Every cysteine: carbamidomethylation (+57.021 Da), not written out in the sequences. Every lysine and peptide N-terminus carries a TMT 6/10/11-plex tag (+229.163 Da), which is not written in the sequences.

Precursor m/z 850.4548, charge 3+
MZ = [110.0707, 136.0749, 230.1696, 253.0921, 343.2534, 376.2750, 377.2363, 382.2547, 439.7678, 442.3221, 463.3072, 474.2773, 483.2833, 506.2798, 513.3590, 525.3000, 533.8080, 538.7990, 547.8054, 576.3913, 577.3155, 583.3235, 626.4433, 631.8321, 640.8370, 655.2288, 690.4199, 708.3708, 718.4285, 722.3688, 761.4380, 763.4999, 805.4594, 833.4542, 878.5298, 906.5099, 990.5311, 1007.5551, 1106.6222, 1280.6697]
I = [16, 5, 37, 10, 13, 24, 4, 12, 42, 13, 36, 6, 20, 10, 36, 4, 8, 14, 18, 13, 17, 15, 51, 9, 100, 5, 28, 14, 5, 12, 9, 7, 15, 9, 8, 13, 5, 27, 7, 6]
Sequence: LVAIHDSEADYVTTDNLSK (very high)
Modified residues: only the fixed ones
Formula: C106[13C]8H183N25[15N]2O38
Mass error: -0.0 ppm
Cleavages seen: 17 of 18
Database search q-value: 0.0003
Cleavage: one end was not made by the enzyme
Peak identities: 110.0707 -> imm(H), 136.0749 -> imm(Y), 230.1696 -> tag ion, 253.0921 -> int. HD, 343.2534 -> b1+, 376.2750 -> y1+, 382.2547 -> b5++, 439.7678 -> b6++, 442.3221 -> b2+, 463.3072 -> y2+, 474.2773 -> b7-H2O++, 483.2833 -> b7++, 513.3590 -> b3+, 538.7990 -> b8-H2O++, 547.8054 -> b8++, 576.3913 -> y3+, 583.3235 -> b9++, 626.4433 -> b4+, 631.8321 -> b10-H2O++, 640.8370 -> b10++, 722.3688 -> b11++, 763.4999 -> b5+, 805.4594 -> y5+, 878.5298 -> b6+, 906.5099 -> y6+, 990.5311 -> y7-NH3+, 1007.5551 -> y7+, 1106.6222 -> y8+, 1280.6697 -> b10+

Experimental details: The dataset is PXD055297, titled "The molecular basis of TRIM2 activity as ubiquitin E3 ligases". The study's record names Homo sapiens and Mus musculus. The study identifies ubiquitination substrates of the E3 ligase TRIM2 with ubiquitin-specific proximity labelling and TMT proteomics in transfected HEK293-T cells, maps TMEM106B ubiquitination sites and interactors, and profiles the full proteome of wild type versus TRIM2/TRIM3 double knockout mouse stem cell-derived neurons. Recorded for this sample: method: TMT isobaric labelling, high pH reversed-phase fractionation, nanoLC-MS/MS DDA; fraction: fraction 11. The peptides result from digestion with trypsin. The experiment used HCD for fragmentation.